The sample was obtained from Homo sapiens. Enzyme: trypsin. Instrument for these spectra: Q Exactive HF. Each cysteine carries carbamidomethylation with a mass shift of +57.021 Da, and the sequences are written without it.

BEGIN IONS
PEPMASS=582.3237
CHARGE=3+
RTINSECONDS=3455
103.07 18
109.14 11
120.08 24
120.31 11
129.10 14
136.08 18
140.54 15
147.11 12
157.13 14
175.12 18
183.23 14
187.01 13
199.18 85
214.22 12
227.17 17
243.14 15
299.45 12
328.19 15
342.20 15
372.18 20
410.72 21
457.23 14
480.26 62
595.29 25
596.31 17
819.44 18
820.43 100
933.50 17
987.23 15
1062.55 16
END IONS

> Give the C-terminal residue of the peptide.
It is arginine (R).

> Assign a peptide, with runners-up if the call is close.
- ILDVLEEIPKN[Deamidated]AAYR (99%)

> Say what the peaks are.
mz,ion
136.08,immonium Y
175.12,y(1)
199.18,a(2)
227.17,b(2)
243.14,int LE
328.19,int LDV
342.20,b(3)
372.18,int LEE
410.72,y(7) 2+
457.23,int DVLE
480.26,y(4)
595.29,y(5)
596.31,y(10) 2+
820.43,y(7)
933.50,y(8)
1062.55,y(9)